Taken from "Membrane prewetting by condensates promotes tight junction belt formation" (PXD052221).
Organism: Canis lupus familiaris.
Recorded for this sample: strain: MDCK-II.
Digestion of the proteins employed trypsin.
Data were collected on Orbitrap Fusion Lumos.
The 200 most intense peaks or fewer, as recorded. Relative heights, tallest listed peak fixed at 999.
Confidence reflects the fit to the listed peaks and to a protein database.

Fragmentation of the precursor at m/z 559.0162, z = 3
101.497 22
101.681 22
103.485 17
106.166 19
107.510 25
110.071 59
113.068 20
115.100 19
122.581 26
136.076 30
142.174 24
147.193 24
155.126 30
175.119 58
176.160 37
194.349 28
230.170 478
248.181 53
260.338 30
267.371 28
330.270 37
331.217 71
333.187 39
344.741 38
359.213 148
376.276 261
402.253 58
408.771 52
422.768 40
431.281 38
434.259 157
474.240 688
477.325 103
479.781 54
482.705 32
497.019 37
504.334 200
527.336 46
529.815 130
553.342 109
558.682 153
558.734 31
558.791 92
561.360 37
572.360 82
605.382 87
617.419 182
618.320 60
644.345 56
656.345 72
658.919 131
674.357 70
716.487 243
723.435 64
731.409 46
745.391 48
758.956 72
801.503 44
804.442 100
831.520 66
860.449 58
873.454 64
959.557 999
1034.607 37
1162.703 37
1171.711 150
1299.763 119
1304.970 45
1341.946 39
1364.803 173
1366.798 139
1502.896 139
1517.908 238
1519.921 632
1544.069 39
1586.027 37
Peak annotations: 376.276 y1 +K(+229.16), 504.334 y2 +Q, 617.419 y3 +L, 716.487 y4 +V, 831.520 y5 +D, 658.919 y7 2+ +K(+229.16)Q, 359.213 b1 +(+229.16)-E, 422.768 b3 2+ +K(+229.16)Q, 959.557 b4 +D, 529.815 b5 2+ +V, 1171.711 b6 +L, 1299.763 b7 +Q, 331.217 a1, 553.342 parent-NH3 3+, 230.170 cleaved tag
Candidates:
- (+229.16)-EK(+229.16)QDVLQK(+229.16): 95%
Modified residues: a TMT 6/10/11-plex tag on the N-terminus, a TMT 6/10/11-plex tag on K2 and a TMT 6/10/11-plex tag on K8
Elemental formula: C66[13C]12H134N15[15N]3O21
Calculated mass: 1674.0285 Da
Cleavages seen: 6 of 7